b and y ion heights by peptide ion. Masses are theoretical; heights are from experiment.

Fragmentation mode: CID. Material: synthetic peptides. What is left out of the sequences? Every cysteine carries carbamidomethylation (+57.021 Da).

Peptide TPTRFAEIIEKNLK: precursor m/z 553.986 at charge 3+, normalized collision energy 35
199.108 (rel. int. 7) (b2)
251.671 (rel. int. 4) (y4(2+))
260.197 (rel. int. 6) (y2)
300.155 (rel. int. 2) (b3)
316.192 (rel. int. 4) (y5(2+))
337.685 (rel. int. 8) (b6(2+))
372.734 (rel. int. 28) (y6(2+))
374.240 (rel. int. 15) (y3)
402.206 (rel. int. 30) (b7(2+))
429.276 (rel. int. 73) (y7(2+))
456.257 (rel. int. 11) (b4)
458.748 (rel. int. 27) (b8(2+))
493.798 (rel. int. 7) (y8(2+))
502.335 (rel. int. 44) (y4)
515.290 (rel. int. 20) (b9(2+))
529.316 (rel. int. 14) (y9(2+))
603.325 (rel. int. 10) (b5)
631.377 (rel. int. 100) (y5)
674.362 (rel. int. 20) (b6)
680.901 (rel. int. 11) (y11(2+))
700.880 (rel. int. 26) (b12(2+))
731.425 (rel. int. 26) (y12(2+))
744.461 (rel. int. 98) (y6)
757.422 (rel. int. 50) (b13(2+))
779.951 (rel. int. 35) (y13(2+))
803.405 (rel. int. 100) (b7)
857.545 (rel. int. 15) (y7)
916.489 (rel. int. 56) (b8)
986.588 (rel. int. 5) (y8)
1029.573 (rel. int. 10) (b9)
1057.625 (rel. int. 1) (y9)
1158.615 (rel. int. 8) (b10)
1286.710 (rel. int. 1) (b11)
1360.795 (rel. int. 1) (y11)

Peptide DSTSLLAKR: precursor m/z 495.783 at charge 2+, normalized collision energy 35
175.119 (rel. int. 11) (y1)
203.066 (rel. int. 4) (b2)
244.171 (rel. int. 1) (y4(2+))
300.713 (rel. int. 3) (y5(2+))
303.214 (rel. int. 9) (y2)
304.114 (rel. int. 3) (b3)
344.229 (rel. int. 13) (y6(2+))
374.251 (rel. int. 34) (y3)
391.146 (rel. int. 2) (b4)
394.753 (rel. int. 40) (y7(2+))
408.727 (rel. int. 1) (b8(2+))
438.269 (rel. int. 81) (y8(2+))
487.335 (rel. int. 100) (y4)
504.230 (rel. int. 2) (b5)
600.419 (rel. int. 25) (y5)
617.314 (rel. int. 3) (b6)
687.451 (rel. int. 35) (y6)
688.351 (rel. int. 13) (b7)
788.499 (rel. int. 10) (y7)
816.446 (rel. int. 1) (b8)
875.531 (rel. int. 1) (y8)

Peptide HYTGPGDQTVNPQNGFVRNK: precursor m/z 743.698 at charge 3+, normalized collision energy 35
209.132 (rel. int. 1) (y3(2+))
230.103 (rel. int. 1) (b4(2+))
261.156 (rel. int. 1) (y2)
278.629 (rel. int. 1) (b5(2+))
301.130 (rel. int. 24) (b2)
307.140 (rel. int. 1) (b6(2+))
332.200 (rel. int. 2) (y5(2+))
360.711 (rel. int. 4) (y6(2+))
364.654 (rel. int. 2) (b7(2+))
402.177 (rel. int. 3) (b3)
417.257 (rel. int. 4) (y3)
459.199 (rel. int. 3) (b4)
479.207 (rel. int. 5) (b9(2+))
516.325 (rel. int. 5) (y4)
528.741 (rel. int. 2) (b10(2+))
530.288 (rel. int. 18) (y9(2+))
556.251 (rel. int. 4) (b5)
585.762 (rel. int. 4) (b11(2+))
587.310 (rel. int. 13) (y10(2+))
613.273 (rel. int. 5) (b6)
634.289 (rel. int. 3) (b12(2+))
663.394 (rel. int. 4) (y5)
687.368 (rel. int. 12) (y12(2+))
698.318 (rel. int. 15) (b13(2+))
720.415 (rel. int. 13) (y6)
728.300 (rel. int. 15) (b7)
751.397 (rel. int. 6) (y13(2+))
755.339 (rel. int. 1) (b14(2+))
834.458 (rel. int. 8) (y7)
837.421 (rel. int. 3) (y15(2+))
856.358 (rel. int. 6) (b8)
857.384 (rel. int. 2) (b16(2+))
885.948 (rel. int. 9) (y16(2+))
906.919 (rel. int. 3) (b17(2+))
914.458 (rel. int. 45) (y17(2+))
957.406 (rel. int. 14) (b9)
962.517 (rel. int. 6) (y8)
964.982 (rel. int. 100) (y18(2+))
984.969 (rel. int. 3) (b18(2+))
1041.991 (rel. int. 3) (b19(2+))
1046.514 (rel. int. 35) (y19(2+))
1056.474 (rel. int. 9) (b10)
1059.569 (rel. int. 15) (y9)
1170.517 (rel. int. 10) (b11)
1173.612 (rel. int. 9) (y10)
1267.570 (rel. int. 1) (b12)
1272.681 (rel. int. 1) (y11)
1373.728 (rel. int. 1) (y12)
1501.787 (rel. int. 1) (y13)
1968.931 (rel. int. 1) (b18)

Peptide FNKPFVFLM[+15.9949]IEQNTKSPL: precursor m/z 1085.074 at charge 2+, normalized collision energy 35
316.187 (rel. int. 1) (y3)
390.214 (rel. int. 2) (b3)
444.282 (rel. int. 3) (y4)
487.266 (rel. int. 1) (b4)
515.282 (rel. int. 1) (y9(2+))
545.329 (rel. int. 2) (y5)
627.341 (rel. int. 1) (b10(2+))
634.335 (rel. int. 3) (b5)
645.342 (rel. int. 1) (y11(2+))
659.372 (rel. int. 2) (y6)
691.862 (rel. int. 1) (b11(2+))
733.403 (rel. int. 14) (b6)
768.411 (rel. int. 1) (y13(2+))
787.431 (rel. int. 4) (y7)
863.437 (rel. int. 7) (b14(2+))
880.472 (rel. int. 11) (b7)
890.471 (rel. int. 3) (y15(2+))
916.473 (rel. int. 6) (y8)
927.485 (rel. int. 23) (b15(2+))
954.519 (rel. int. 36) (y16(2+))
971.001 (rel. int. 100) (b16(2+))
993.556 (rel. int. 16) (b8)
1011.540 (rel. int. 4) (y17(2+))
1019.527 (rel. int. 9) (b17(2+))
1029.557 (rel. int. 7) (y9)
1140.591 (rel. int. 6) (b9)
1176.593 (rel. int. 6) (y10)
1253.675 (rel. int. 9) (b10)
1289.677 (rel. int. 7) (y11)
1382.718 (rel. int. 10) (b11)
1436.745 (rel. int. 14) (y12)
1510.776 (rel. int. 6) (b12)
1535.814 (rel. int. 4) (y13)
1624.819 (rel. int. 5) (b13)
1682.882 (rel. int. 1) (y14)
1725.867 (rel. int. 5) (b14)
1779.935 (rel. int. 19) (y15)
1853.962 (rel. int. 5) (b15)
1908.030 (rel. int. 1) (y16)
1940.994 (rel. int. 2) (b16)

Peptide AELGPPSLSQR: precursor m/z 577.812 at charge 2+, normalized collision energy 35
175.119 (rel. int. 1) (y1)
201.087 (rel. int. 9) (b2)
303.178 (rel. int. 2) (y2)
314.171 (rel. int. 9) (b3)
344.193 (rel. int. 1) (y6(2+))
371.193 (rel. int. 14) (b4)
390.210 (rel. int. 8) (y3)
392.719 (rel. int. 74) (y7(2+))
421.230 (rel. int. 9) (y8(2+))
468.245 (rel. int. 3) (b5)
477.772 (rel. int. 100) (y9(2+))
503.294 (rel. int. 4) (y4)
542.293 (rel. int. 3) (y10(2+))
565.298 (rel. int. 4) (b6)
590.326 (rel. int. 3) (y5)
652.330 (rel. int. 2) (b7)
687.378 (rel. int. 8) (y6)
765.414 (rel. int. 7) (b8)
784.431 (rel. int. 49) (y7)
841.453 (rel. int. 48) (y8)
852.446 (rel. int. 2) (b9)
954.537 (rel. int. 10) (y9)
980.505 (rel. int. 2) (b10)
1083.579 (rel. int. 1) (y10)

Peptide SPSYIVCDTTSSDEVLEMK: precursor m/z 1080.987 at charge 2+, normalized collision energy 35
407.196 (rel. int. 7) (y3)
435.187 (rel. int. 5) (b4)
519.245 (rel. int. 1) (y9(2+))
520.280 (rel. int. 21) (y4)
548.271 (rel. int. 18) (b5)
619.348 (rel. int. 11) (y5)
620.292 (rel. int. 1) (y11(2+))
647.340 (rel. int. 17) (b6)
748.391 (rel. int. 11) (y6)
757.821 (rel. int. 1) (y13(2+))
807.355 (rel. int. 10) (y14(2+))
807.371 (rel. int. 10) (b7)
863.418 (rel. int. 14) (y7)
863.897 (rel. int. 14) (y15(2+))
922.398 (rel. int. 15) (b8)
945.429 (rel. int. 5) (y16(2+))
950.450 (rel. int. 24) (y8)
988.945 (rel. int. 5) (y17(2+))
1023.445 (rel. int. 12) (b9)
1037.471 (rel. int. 58) (y18(2+))
1037.482 (rel. int. 58) (y9)
1124.493 (rel. int. 8) (b10)
1138.530 (rel. int. 30) (y10)
1211.525 (rel. int. 6) (b11)
1239.577 (rel. int. 31) (y11)
1298.557 (rel. int. 3) (b12)
1354.604 (rel. int. 52) (y12)
1413.584 (rel. int. 7) (b13)
1514.635 (rel. int. 100) (y13)
1542.626 (rel. int. 7) (b14)
1613.703 (rel. int. 95) (y14)
1641.695 (rel. int. 15) (b15)
1726.787 (rel. int. 22) (y15)
1754.779 (rel. int. 14) (b16)
1883.822 (rel. int. 12) (b17)
1889.851 (rel. int. 4) (y16)
1976.883 (rel. int. 3) (y17)

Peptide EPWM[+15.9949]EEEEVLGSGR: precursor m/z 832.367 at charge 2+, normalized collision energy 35
232.140 (rel. int. 1) (y2)
319.172 (rel. int. 13) (y3)
359.198 (rel. int. 4) (y7(2+))
376.194 (rel. int. 92) (y4)
413.182 (rel. int. 1) (b3)
423.719 (rel. int. 1) (y8(2+))
488.241 (rel. int. 1) (y9(2+))
489.278 (rel. int. 100) (y5)
560.217 (rel. int. 1) (b4)
588.346 (rel. int. 36) (y6)
626.280 (rel. int. 6) (y11(2+))
689.260 (rel. int. 2) (b5)
717.389 (rel. int. 31) (y7)
719.319 (rel. int. 61) (y12(2+))
767.846 (rel. int. 5) (y13(2+))
818.303 (rel. int. 3) (b6)
846.432 (rel. int. 32) (y8)
947.345 (rel. int. 1) (b7)
975.474 (rel. int. 33) (y9)
1076.388 (rel. int. 2) (b8)
1104.517 (rel. int. 33) (y10)
1175.456 (rel. int. 5) (b9)
1251.552 (rel. int. 9) (y11)
1288.540 (rel. int. 5) (b10)
1345.562 (rel. int. 1) (b11)
1432.594 (rel. int. 2) (b12)
1437.631 (rel. int. 2) (y12)
1489.615 (rel. int. 1) (b13)
1534.684 (rel. int. 1) (y13)

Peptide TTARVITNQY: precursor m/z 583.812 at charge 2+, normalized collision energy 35
182.081 (rel. int. 5) (y1)
203.103 (rel. int. 2) (b2)
265.158 (rel. int. 1) (b5(2+))
274.140 (rel. int. 1) (b3)
310.140 (rel. int. 14) (y2)
372.224 (rel. int. 1) (b7(2+))
424.183 (rel. int. 14) (y3)
429.246 (rel. int. 5) (b8(2+))
430.241 (rel. int. 8) (b4)
447.246 (rel. int. 1) (y7(2+))
482.764 (rel. int. 1) (y8(2+))
493.275 (rel. int. 100) (b9(2+))
525.230 (rel. int. 50) (y4)
529.309 (rel. int. 11) (b5)
533.288 (rel. int. 1) (y9(2+))
638.314 (rel. int. 6) (y5)
642.393 (rel. int. 97) (b6)
737.383 (rel. int. 4) (y6)
743.441 (rel. int. 37) (b7)
857.484 (rel. int. 22) (b8)
893.484 (rel. int. 1) (y7)
964.521 (rel. int. 5) (y8)
985.543 (rel. int. 13) (b9)
1065.569 (rel. int. 1) (y9)